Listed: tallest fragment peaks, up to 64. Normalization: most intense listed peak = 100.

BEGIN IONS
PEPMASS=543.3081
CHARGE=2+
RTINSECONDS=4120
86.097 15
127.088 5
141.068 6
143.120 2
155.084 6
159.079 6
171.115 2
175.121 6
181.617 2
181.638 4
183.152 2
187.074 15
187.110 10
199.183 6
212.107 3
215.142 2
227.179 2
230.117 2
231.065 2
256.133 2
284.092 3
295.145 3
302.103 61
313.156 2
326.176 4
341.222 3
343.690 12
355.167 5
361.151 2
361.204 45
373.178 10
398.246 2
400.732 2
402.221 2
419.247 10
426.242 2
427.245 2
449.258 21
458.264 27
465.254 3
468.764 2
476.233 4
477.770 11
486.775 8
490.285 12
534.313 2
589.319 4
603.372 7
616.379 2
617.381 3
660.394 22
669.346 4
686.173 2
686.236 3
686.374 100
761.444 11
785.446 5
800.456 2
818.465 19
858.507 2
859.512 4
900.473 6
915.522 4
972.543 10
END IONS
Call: IGPGTGLAPFR
How sure: 0.99
Runners-up: none close
Modified residues: none; Calculated mass: 1084.6029 Da; Precursor mass error: -1.2 ppm; Matched intensity: 37%; Bonds covered: 9 of 10; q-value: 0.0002; Termini: one end was not made by the enzyme; Order taken from the database: P9-F10
Annotated peaks: y1 175.121 | y3 419.247 | y4 490.285 | y5 603.372 | y6 660.394 | y7 761.444 | y8 818.465 | y9 915.522 | y9^2 458.264 | y10 972.543 | y10^2 486.775 | b2 171.115 | b5 426.242 | y3-NH3 402.221 | y8-H2O 800.456 | y8-H2O^2 400.732 | y9-H2O^2 449.258 | y10-H2O^2 477.770 | b6-H2O 465.254 | a2 143.120 | a5 398.246 | prec-H2O^2 534.313 | GPG internal 212.107 | PGT internal 256.133 | GPGT internal 313.156 | immonium L/I 86.097

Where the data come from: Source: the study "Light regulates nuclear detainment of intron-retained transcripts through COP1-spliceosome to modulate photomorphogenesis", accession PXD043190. organism=Arabidopsis thaliana. Experimental condition: genotype: DCS2 overexpression (YFP tag); treatment: immunoprecipitation bait DCS2 (YFP tag). Proteolytic enzyme: trypsin. Acquisition details: instrument Orbitrap Fusion, fragmentation HCD.